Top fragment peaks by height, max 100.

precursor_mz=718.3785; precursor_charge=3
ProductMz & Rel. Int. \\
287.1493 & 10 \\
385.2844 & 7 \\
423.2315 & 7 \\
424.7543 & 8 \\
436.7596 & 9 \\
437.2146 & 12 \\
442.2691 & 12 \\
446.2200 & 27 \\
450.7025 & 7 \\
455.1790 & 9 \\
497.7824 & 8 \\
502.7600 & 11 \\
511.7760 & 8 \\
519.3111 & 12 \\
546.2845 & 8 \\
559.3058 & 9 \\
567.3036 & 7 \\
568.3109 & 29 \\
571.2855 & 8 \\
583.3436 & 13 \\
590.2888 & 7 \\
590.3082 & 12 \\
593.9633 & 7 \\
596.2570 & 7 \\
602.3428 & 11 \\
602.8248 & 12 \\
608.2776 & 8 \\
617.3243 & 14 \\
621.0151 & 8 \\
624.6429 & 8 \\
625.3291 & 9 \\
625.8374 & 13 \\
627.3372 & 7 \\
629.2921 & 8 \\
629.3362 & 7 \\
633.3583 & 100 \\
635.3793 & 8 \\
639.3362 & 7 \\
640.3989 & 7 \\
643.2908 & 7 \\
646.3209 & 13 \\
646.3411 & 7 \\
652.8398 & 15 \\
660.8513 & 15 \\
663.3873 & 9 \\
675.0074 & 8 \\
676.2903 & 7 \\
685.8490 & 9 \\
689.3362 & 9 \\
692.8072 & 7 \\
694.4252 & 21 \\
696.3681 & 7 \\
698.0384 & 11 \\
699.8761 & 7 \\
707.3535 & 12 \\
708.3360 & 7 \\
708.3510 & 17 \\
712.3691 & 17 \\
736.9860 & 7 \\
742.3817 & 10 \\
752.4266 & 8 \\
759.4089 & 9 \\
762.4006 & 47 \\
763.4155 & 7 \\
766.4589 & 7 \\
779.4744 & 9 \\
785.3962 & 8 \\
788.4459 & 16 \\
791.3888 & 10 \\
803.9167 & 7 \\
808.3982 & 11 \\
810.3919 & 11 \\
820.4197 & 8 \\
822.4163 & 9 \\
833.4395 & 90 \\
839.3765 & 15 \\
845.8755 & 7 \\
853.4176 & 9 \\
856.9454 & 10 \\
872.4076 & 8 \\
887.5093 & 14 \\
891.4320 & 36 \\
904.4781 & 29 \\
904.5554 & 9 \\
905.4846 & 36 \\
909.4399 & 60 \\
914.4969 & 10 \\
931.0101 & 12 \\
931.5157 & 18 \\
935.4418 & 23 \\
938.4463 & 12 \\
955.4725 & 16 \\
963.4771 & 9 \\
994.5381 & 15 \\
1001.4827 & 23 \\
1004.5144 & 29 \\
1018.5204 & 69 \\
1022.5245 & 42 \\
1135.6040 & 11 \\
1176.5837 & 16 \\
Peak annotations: 423.2315: y3+, 442.2691: internal TLLN, 446.2200: b10-H2O++, 502.7600: b11-H2O++, 511.7760: b11++, 559.3058: b12-H2O++, 568.3109: b12++, 625.3291: b13++, 633.3583: y5+, 660.8513: b14++, 696.3681: b15++, 699.8761: y13-H2O++, 712.3691: parent-H2O+++, 762.4006: y6+, 808.3982: b9+, 833.4395: y7+, 856.9454: b18-H2O++, 891.4320: b10-H2O+, 904.4781: y8+, 909.4399: b10+, 994.5381: a11+, 1001.4827: y9-NH3+, 1004.5144: b11-H2O+, 1018.5204: y9+, 1022.5245: b11+, 1135.6040: b12+
Rank 1: IGGAH[Oxidation]ADVATLLNAAEPLFEK
Confidence in the match: 0.35

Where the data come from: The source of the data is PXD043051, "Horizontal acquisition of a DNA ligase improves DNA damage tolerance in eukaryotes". Sample species: Adineta vaga. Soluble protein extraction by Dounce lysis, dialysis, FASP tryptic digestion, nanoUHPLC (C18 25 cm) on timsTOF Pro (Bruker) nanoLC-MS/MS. Recorded for this sample: material: whole animal soluble protein extract. Cleavage enzyme: trypsin. These spectra were measured on timsTOF Pro.